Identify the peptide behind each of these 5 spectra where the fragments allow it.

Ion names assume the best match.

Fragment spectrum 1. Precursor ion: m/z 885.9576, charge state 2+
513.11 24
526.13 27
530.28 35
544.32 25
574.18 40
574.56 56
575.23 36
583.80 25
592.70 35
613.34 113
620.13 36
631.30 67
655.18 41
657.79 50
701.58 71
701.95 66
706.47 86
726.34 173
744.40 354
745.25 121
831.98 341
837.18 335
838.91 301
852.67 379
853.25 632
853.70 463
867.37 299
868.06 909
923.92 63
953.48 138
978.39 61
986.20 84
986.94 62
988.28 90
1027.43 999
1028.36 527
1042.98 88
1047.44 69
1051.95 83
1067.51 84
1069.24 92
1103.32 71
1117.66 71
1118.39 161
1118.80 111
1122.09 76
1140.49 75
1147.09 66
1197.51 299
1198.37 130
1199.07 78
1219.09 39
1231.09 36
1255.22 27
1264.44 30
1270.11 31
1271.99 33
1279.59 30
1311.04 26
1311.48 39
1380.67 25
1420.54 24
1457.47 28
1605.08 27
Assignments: y(5) (655.18), y(8) +PFQ (1027.43), y(9) +I (1140.49), y(10) +G (1197.51), b(5) (574.18), b(6) +G (631.30), b(7) +I (744.40), b(9) +PF (988.28), b(11) +QY (1279.59), b(12) +T (1380.67), b(6)-H2O (613.34), b(7)-H2O (726.34), b(7) iso1 (745.25), y(8) iso1 (1028.36), y(10) iso1 (1198.37)
Peptide call: TVLM[Oxidation]IGIPFQYTESR (secure)
Monoisotopic mass: 1769.9022 Da
Bond coverage: 7 of 14
Order not fixed by the main ion series: T1-I5, P8-F9, E13-R15

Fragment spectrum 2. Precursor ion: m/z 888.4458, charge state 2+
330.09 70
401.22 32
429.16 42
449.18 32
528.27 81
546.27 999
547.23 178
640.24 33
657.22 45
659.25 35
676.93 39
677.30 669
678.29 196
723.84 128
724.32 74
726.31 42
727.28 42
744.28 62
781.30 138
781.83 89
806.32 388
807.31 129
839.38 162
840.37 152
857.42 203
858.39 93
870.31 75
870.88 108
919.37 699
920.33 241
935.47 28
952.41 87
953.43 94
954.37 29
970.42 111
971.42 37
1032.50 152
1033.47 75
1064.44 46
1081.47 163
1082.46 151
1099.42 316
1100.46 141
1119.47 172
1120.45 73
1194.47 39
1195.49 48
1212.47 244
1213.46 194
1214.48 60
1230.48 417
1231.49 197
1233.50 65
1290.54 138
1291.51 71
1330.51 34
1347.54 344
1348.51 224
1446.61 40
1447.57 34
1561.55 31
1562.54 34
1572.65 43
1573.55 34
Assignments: y(5) (449.18), y(6) +P (546.27), y(7) +M (677.30), y(8) +E (806.32), y(9) +L (919.37), y(10) +I (1032.50), y(11) +S (1119.47), y(12) +N (1233.50), y(13) +G (1290.54), y(14) +G (1347.54), y(15) +V (1446.61), y(15)++ (723.84), y(16) +D (1561.55), y(16)++ (781.30), b(3) +TLD (330.09), b(4) +V (429.16), b(7) +GGN (657.22), b(8) +S (744.28), b(9) +I (857.42), b(10) +L (970.42), b(11) +E (1099.42), b(12) +M (1230.48), b(16) (1572.65), y(6)-H2O (528.27), y(7)-H2O (659.25), y(14)-NH3 (1330.51), b(7)-NH3 (640.24), b(8)-H2O (726.31), b(9)-H2O (839.38), b(10)-H2O (952.41), b(10)-NH3 (953.43), b(11)-H2O (1081.47), b(12)-H2O (1212.47), a(4) (401.22), y(6) iso1 (547.23), y(7) iso1 (678.29), y(8) iso1 (807.31), b(9) iso1 (858.39), y(9) iso1 (920.33), b(10)-NH3 iso1 (954.37), b(10) iso1 (971.42), y(10) iso1 (1033.47), b(11) iso1 (1100.46), y(11) iso1 (1120.45), b(12) iso1 (1231.49), y(13) iso1 (1291.51), y(14) iso1 (1348.51), y(15) iso1 (1447.57), y(16) iso1 (1562.54), b(16) iso1 (1573.55)
Peptide call: TLDVGGNSILEMPSGTGK (secure)
Monoisotopic mass: 1774.8771 Da
Bond coverage: 13 of 17
Order not fixed by the main ion series: T1-L2, S14-T16, G17-K18

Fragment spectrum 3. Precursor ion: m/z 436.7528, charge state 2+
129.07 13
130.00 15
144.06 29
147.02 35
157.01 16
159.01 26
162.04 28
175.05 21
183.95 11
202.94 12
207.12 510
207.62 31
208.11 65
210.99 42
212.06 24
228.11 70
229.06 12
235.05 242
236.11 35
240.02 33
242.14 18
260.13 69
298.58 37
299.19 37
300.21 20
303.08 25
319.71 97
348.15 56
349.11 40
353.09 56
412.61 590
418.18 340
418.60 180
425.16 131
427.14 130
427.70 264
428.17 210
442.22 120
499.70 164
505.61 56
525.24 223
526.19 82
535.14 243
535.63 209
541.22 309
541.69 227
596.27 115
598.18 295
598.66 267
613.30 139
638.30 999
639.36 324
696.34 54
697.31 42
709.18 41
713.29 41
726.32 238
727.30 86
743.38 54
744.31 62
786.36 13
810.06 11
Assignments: y(1) +K (147.02), y(2) +L (260.13), y(4) +QH (525.24), y(5) +L (638.30), y(5)++ (319.71), b(2) +SF (235.05), b(3) +L (348.15), b(5) +QH (613.30), b(6) +L (726.32), y(1)-H2O (129.07), y(2)-H2O (242.14), b(5)-NH3 (596.27), a(2) (207.12), p-H2O++ (427.70), y(4) iso1 (526.19), y(5) iso1 (639.36), b(6) iso1 (727.30)
Peptide call: SFLQHLK (favoured)

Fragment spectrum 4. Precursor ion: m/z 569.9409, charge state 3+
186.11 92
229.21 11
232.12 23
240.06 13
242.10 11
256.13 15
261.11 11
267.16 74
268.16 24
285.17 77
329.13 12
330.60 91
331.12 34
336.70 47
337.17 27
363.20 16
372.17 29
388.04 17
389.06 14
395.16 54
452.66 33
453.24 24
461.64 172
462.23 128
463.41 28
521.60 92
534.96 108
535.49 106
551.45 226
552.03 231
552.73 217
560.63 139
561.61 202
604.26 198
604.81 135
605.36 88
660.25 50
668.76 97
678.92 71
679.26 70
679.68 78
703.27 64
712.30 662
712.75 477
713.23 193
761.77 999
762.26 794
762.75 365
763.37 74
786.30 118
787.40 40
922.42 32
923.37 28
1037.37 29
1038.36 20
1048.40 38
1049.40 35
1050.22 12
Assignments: y(2) +GR (232.12), y(3) +Y (395.16), y(5)++ +HQ (330.60), y(7) +FD (922.42), y(7)++ (461.64), y(8) +D (1037.37), y(10)++ +GI (604.26), y(11)++ +E (668.76), y(12)++ +S (712.30), y(13)++ +V (761.77), b(2) +GK (186.11), b(3) +V (285.17), b(4) +S (372.17), b(8) (786.30), b(10) +FD (1048.40), y(7)-H2O++ (452.66), y(12)-H2O++ (703.27), b(3)-H2O (267.16), b(8) iso1 (787.40), y(8) iso1 (1038.36)
Peptide call: GKVSEGIDFDHQYGR (secure)
Monoisotopic mass: 1706.8012 Da
Bond coverage: 9 of 14
Order not fixed by the main ion series: G1-K2, G6-I7, F9-D10, H11-Q12, G14-R15

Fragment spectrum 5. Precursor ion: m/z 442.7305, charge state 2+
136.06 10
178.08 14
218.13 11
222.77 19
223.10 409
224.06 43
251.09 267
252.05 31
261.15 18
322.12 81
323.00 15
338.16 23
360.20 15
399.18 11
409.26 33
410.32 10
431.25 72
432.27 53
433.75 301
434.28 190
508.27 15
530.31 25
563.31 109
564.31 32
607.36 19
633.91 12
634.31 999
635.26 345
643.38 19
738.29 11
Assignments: y(2) +AK (218.13), y(5) +MTL (563.31), y(6) +A (634.31), b(2) +SY (251.09), b(3) +A (322.12), b(7) (738.29), a(2) (223.10), p-H2O++ (433.75), immonium Y (136.06), y(5) iso1 (564.31), y(6) iso1 (635.26)
Peptide call: SYAMTLAK (secure)
Monoisotopic mass: 883.4473 Da
Bond coverage: 4 of 7
Order not fixed by the main ion series: S1-Y2, M4-L6

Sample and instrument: Taxon: Saccharomyces cerevisiae. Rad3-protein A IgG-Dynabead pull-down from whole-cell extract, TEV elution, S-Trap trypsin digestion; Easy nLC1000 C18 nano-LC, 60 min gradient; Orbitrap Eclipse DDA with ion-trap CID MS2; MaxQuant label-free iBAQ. Enzymatic digestion was performed using trypsin. MS used: Orbitrap Eclipse. The fragment scans are low resolution (about ±0.5 m/z).